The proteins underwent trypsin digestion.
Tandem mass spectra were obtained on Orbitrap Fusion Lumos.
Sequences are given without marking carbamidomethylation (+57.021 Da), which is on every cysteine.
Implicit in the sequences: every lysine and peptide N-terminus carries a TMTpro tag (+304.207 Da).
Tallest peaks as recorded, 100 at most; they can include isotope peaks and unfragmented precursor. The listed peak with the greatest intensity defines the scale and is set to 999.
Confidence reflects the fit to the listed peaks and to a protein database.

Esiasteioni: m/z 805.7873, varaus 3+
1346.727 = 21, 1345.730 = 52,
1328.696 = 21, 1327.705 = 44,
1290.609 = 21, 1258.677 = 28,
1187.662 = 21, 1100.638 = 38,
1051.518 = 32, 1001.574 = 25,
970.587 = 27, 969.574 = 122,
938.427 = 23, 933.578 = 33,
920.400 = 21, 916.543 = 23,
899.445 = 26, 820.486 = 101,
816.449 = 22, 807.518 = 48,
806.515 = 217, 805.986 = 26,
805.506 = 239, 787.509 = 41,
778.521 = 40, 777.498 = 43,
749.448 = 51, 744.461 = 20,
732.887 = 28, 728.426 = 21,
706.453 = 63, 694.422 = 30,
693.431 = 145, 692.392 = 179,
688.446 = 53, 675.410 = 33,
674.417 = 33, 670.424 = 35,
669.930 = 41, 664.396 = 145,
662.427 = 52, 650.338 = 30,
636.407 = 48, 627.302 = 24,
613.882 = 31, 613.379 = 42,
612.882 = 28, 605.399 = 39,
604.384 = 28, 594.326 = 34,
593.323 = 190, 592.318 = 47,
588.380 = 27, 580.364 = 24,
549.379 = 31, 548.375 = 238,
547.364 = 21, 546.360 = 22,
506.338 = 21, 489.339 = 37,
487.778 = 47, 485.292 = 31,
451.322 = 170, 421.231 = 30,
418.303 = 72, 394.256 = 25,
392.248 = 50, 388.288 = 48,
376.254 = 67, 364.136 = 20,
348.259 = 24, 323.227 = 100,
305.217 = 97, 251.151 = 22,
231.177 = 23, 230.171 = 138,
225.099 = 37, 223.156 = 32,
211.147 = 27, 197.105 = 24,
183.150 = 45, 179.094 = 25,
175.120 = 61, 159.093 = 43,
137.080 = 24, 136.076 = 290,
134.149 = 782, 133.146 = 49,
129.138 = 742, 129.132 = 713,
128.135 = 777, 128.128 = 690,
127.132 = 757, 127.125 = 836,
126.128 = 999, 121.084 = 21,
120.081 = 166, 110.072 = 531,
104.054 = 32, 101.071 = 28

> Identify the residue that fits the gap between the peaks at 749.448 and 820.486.
Gap: 71.038 | Match: alanine (A) | Residue mass: 71.037

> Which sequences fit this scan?
ALFGLYMSASHIASNPK, probability 99%

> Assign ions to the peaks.
451.322 = y1 +K | 548.375 = y2 +P | 662.427 = y3 +N | 749.448 = y4 +S | 820.486 = y5 +A | 933.578 = y6 +I | 376.254 = b1 +A | 489.339 = b2 +L | 636.407 = b3 +F | 693.431 = b4 +G | 969.574 = b6 +LY | 1100.638 = b7 +M | 1187.662 = b8 +S | 1258.677 = b9 +A | 1345.730 = b10 +S | 916.543 = y6-NH3 | 675.410 = b4-H2O | 1327.705 = b10-H2O | 732.887 = b11-H2O++ | 348.259 = a1 | 197.105 = int. SH-CO | 223.156 = int. HI-CO | 225.099 = int. SH | 251.151 = int. HI | 104.054 = M immonium | 110.072 = H immonium | 120.081 = F immonium | 136.076 = Y immonium | 305.217 = tag ion | 126.128 = reporter | 127.125 = reporter | 127.132 = reporter | 128.128 = reporter | 128.135 = reporter | 129.132 = reporter | 129.138 = reporter | 133.146 = reporter | 134.149 = reporter | 121.084 = F immonium 13C | 137.080 = Y immonium 13C | 549.379 = y2 13C | 1346.727 = b10 13C